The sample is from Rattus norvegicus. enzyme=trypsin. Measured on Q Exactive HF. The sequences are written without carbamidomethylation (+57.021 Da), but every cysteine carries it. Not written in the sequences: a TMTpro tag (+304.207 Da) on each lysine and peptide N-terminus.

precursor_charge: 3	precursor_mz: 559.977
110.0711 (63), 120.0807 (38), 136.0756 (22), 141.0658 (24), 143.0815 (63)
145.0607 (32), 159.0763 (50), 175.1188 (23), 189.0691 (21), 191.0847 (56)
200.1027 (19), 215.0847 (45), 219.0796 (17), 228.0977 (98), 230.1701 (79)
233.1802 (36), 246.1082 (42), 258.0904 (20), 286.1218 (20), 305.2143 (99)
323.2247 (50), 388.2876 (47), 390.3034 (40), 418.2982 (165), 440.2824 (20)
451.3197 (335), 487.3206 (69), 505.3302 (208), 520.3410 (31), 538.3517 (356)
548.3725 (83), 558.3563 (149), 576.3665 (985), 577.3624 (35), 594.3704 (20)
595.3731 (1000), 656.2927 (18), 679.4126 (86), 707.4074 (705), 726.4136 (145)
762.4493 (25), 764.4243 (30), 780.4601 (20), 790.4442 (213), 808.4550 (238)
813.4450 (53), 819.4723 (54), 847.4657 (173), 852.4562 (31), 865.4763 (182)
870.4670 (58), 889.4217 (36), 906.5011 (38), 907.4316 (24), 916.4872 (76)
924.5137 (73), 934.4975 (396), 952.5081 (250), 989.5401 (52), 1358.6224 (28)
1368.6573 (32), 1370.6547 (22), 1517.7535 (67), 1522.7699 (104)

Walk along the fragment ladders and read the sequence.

The neutral mass calculated from the precursor m/z 559.977 and charge 3+ is 1676.909 Da.

y ladder, read from the C-terminal end, beginning with water plus a proton (19.018):
y1 451.3197: +432.3019 = K(+304.21)
y2 538.3517: +87.0320 = S
y3 595.3731: +57.0214 = G
y4 726.4136: +131.0405 = M
y5 813.4450: +87.0314 = S
y6 870.4670: +57.0220 = G
Taking the last y ion from MH+ leaves 807.45 = a gap that this step does not resolve

Reading from the N-terminal end, the b series starts at a proton (1.007):
b1 418.2982: +417.2909 = L/I with the terminal +304.21
b2 505.3302: +87.0320 = S
b3 576.3665: +71.0363 = A
b4 707.4074: +131.0409 = M
b5 808.4550: +101.0476 = T
b6 865.4763: +57.0213 = G
b7 952.5081: +87.0318 = S

The peptide comes out as LSAMTGSMGSK, calculated mass 1676.909 Da. The masses do not tell L from I, so that choice is not read from the ladders.

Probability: 99%
Peak annotations:
451.3197,y1
538.3517,y2
595.3731,y3
726.4136,y4
813.4450,y5
870.4670,y6
418.2982,b1
505.3302,b2
576.3665,b3
707.4074,b4
808.4550,b5
865.4763,b6
952.5081,b7
520.3410,y2-H2O
577.3624,y3-H2O
852.4562,y6-H2O
487.3206,b2-H2O
558.3563,b3-H2O
790.4442,b5-H2O
847.4657,b6-H2O
934.4975,b7-H2O
390.3034,a1
548.3725,a3
679.4126,a4
780.4601,a5
924.5137,a7
141.0658,internal-SA-H2O
145.0607,internal-GS
159.0763,internal-SA
189.0691,internal-MG
191.0847,internal-SM-CO
219.0796,internal-SM
228.0977,internal-TGS-H2O
246.1082,internal-TGS
305.2143,tag ion